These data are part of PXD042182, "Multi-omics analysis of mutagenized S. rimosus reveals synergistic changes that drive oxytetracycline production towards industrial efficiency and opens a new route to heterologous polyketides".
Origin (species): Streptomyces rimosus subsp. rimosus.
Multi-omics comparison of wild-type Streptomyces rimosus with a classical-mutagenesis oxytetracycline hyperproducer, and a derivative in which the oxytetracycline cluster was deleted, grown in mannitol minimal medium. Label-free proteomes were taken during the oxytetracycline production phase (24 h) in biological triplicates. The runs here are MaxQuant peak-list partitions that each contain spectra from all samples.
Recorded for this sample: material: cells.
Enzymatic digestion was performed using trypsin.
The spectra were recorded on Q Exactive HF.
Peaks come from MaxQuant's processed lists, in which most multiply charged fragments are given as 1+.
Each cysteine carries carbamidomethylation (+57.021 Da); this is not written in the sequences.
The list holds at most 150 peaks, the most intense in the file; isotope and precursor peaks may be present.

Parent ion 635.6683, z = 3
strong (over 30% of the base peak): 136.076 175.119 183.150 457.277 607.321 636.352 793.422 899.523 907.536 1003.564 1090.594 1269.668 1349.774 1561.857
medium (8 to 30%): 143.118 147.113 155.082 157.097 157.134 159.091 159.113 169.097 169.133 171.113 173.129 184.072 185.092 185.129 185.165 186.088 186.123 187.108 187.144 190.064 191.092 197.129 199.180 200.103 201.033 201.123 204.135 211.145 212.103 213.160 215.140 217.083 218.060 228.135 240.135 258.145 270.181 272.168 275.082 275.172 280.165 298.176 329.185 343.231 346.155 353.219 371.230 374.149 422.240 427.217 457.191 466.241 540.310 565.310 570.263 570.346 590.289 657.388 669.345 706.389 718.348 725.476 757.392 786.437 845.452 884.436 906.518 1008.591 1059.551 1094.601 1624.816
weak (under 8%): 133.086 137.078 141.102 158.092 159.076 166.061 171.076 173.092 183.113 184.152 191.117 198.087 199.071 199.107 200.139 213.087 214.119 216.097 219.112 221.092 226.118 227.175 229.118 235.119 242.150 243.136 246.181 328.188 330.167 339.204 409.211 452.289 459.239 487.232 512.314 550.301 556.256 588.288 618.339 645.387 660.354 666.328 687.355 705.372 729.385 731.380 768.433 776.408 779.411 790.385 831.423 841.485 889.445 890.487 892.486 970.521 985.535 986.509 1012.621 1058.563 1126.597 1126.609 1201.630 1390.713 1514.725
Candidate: GCGVLTVQSPLSVGQFAGK
P(correct): 0.99
PTMs: only the fixed ones; Calculated mass: 1903.9826 Da; Error: +0.3 ppm; Backbone bonds with an ion: 16 of 18; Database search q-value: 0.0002; Protein: Cocaine esterase (cocE2, A0ABY3YVW6); Position in protein: 366-384; Measured neutral mass: 1903.983 Da; Order not fixed by the main ion series: G1-C2, P10-L11
Peak labels: y8 (793.422), y6 (607.321), y10 (1003.564), y11 (1090.594), y7 (706.389), b2 (218.060), y2 (204.135), b3 (275.082), y1 (147.113), y4 (422.240), a4 (346.155), y3 (275.172), y6-NH3 (590.289), y3-NH3 (258.145), int. SPL (298.176), y2-NH3 (187.108), int. TVQ (329.185), b4 (374.149), int. GVLT (371.230), int. SPL-H2O (280.165), y2-H2O (186.123), b7-H2O (669.345), int. GVL (270.181), b9-H2O (884.436), a2 (190.064), b7 (687.355), y5 (550.301), y12-NH3 (1201.630), b6 (588.288), a5 (459.239), b5 (487.232)